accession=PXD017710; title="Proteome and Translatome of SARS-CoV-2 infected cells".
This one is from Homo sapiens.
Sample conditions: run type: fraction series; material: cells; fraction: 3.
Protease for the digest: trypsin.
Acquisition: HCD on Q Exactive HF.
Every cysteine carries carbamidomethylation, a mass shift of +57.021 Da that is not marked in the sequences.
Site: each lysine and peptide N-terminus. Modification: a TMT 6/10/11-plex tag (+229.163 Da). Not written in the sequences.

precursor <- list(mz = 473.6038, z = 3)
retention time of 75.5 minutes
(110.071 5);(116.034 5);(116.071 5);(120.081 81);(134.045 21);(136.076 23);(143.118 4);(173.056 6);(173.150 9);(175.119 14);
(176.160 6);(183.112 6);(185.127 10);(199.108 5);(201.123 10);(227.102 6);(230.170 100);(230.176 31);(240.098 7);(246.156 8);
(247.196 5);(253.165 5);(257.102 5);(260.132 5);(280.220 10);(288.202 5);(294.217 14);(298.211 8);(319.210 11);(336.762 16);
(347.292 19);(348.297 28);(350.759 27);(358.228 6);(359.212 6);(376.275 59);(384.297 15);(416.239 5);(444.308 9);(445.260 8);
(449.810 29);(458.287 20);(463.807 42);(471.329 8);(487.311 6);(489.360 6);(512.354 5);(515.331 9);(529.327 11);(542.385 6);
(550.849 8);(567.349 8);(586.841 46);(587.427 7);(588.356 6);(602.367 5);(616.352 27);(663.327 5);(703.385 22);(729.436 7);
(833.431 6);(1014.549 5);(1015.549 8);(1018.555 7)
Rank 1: KLPEMDID (confidence 0.99)
PTMs: only the fixed ones
Precursor mass error: +0.2 ppm
Explained intensity: 29%
Bonds covered: 6 of 7
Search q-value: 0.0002
Protein: Heat shock 70 kDa protein 4 (HSPA4, P34932)
Protein positions: 833-840
Organism: Homo sapiens
Observed mass: 1417.790 Da
Marked peaks: 230.170 = whole tag, 586.841 = b6++, 463.807 = b4++, 350.759 = b2++, 134.045 = y1+, 294.217 = b1++, 529.327 = b5++, 587.427 = b1+, 116.034 = y1-H2O+